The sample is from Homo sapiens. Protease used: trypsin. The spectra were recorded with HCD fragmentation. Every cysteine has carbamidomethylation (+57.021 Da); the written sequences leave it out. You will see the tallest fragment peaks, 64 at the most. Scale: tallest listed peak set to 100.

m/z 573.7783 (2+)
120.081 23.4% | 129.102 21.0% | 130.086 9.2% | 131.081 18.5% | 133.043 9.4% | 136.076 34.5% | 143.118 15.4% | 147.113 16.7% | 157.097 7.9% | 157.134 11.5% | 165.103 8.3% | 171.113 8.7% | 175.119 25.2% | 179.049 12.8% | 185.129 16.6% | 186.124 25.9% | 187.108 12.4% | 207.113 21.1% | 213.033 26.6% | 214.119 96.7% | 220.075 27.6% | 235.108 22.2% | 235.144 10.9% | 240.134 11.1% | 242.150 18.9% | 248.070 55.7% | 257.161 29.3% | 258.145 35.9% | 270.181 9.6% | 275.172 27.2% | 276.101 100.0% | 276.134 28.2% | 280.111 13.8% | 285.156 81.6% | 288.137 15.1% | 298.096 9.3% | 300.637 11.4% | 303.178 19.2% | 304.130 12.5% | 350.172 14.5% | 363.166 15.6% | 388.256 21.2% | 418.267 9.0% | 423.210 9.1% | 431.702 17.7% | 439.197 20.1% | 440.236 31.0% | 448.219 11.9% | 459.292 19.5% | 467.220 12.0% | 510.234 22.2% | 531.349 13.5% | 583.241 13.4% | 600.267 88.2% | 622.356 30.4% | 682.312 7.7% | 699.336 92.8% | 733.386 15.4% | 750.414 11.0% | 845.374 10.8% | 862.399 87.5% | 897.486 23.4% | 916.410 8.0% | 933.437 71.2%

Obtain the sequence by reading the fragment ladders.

With a charge of 2+, the precursor at m/z 573.7783 amounts to 1145.542 Da as a neutral molecule.

Here is the y series, read from the C-terminus and starting from water plus a proton (19.018):
y1 175.119: +156.101 = R
y2 303.178: +128.059 = Q
y3 440.236: +137.058 = H
y4 600.267: +160.031 = C(+57.02)
y5 699.336: +99.069 = V
y6 862.399: +163.063 = Y
y7 933.437: +71.038 = A
From the last y ion up to MH+: 213.11 = a mass that would fit G + R, or N + V

The b ions, taken from the N-terminus, build up from a proton (1.007):
b2 214.119: +213.112 = a mass that would fit G + R, or N + V
b3 285.156: +71.037 = A
b4 448.219: +163.063 = Y

Result: <gap 213.112>AYVCHQR, incomplete where a mass is shown.

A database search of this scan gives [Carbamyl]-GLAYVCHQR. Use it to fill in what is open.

Gap 213.112 -> [Carbamyl]-GL (213.111)
Total: 1145.540 Da calculated, 1145.542 Da from the precursor.

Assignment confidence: very strong, 99%
Peak assignments:
175.119 → y1
303.178 → y2
440.236 → y3
600.267 → y4
300.637 → y4^2
699.336 → y5
350.172 → y5^2
862.399 → y6
431.702 → y6^2
933.437 → y7
467.220 → y7^2
214.119 → b2
285.156 → b3
448.219 → b4
423.210 → y3-NH3
583.241 → y4-NH3
682.312 → y5-NH3
845.374 → y6-NH3
916.410 → y7-NH3
186.124 → a2
257.161 → a3
157.134 → int(LA-CO)
185.129 → int(LA)
207.113 → int(AY-CO)
235.108 → int(AY)
298.096 → int(CH)
133.043 → immonium C(cam)
136.076 → immonium Y